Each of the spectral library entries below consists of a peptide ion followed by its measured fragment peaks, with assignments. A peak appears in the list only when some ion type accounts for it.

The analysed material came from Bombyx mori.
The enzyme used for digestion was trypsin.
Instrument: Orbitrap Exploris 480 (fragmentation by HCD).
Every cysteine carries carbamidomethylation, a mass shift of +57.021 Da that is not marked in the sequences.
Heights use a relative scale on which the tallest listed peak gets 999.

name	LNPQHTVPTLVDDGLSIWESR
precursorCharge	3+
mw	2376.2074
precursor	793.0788
> 171.11|129 (internal GL)
> 175.12|252 (y1)
> 181.10|208 (internal PT-H2O)
> 183.11|204 (internal TV-H2O)
> 185.17|268 (internal LV-CO)
> 187.14|132 (internal TL-CO)
> 199.11|148 (internal PT)
> 201.12|119 (internal TV)
> 211.11|140 (b2-NH3)
> 213.16|203 (internal LV)
> 215.14|132 (internal TL)
> 226.12|124 (internal PQ)
> 228.13|242 (b2)
> 262.15|342 (y2)
> 296.20|256 (internal TLV-H2O)
> 314.21|174 (internal TLV)
> 563.30|236 (internal PQHTV)
> 577.27|392 (y4)
> 690.36|225 (y5)
> 772.42|314 (b7-H2O)
> 777.39|690 (y6)
> 790.42|463 (b7)
> 890.47|214 (y7)
> 947.50|625 (y8)
> 970.51|198 (b9-H2O)
> 988.53|168 (b9)
> 1062.52|683 (y9)
> 1101.61|161 (b10)
> 1160.54|119 (y10-NH3)
> 1177.55|999 (y10)
> 1276.62|235 (y11)
P(correct): 0.99

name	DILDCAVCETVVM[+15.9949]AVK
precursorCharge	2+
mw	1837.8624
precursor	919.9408
> 201.12|999 (a2)
> 229.12|676 (b2)
> 232.08|105 (internal CA)
> 276.07|94 (internal DC)
> 317.22|94 (y3)
> 331.14|82 (internal CAV)
> 342.20|130 (b3)
> 347.10|188 (internal DCA)
> 389.15|145 (internal LDC)
> 400.26|92 (y4-CH4SO)
> 446.17|80 (internal DCAV)
> 457.23|139 (b4)
> 460.19|104 (internal LDCA)
> 464.26|218 (y4)
> 499.33|83 (y5-CH4SO)
> 563.33|148 (y5)
> 662.40|74 (y6)
> 688.30|107 (b6)
> 763.45|143 (y7)
> 892.49|142 (y8)
> 988.52|298 (y9-CH4SO)
> 1052.52|512 (y9)
> 1087.58|176 (y10-CH4SO)
> 1151.58|266 (y10)
> 1158.62|111 (y11-CH4SO)
> 1222.62|161 (y11)
> 1382.66|115 (y12)
> 1433.69|99 (y13-CH4SO)
> 1497.69|119 (y13)
P(correct): 0.99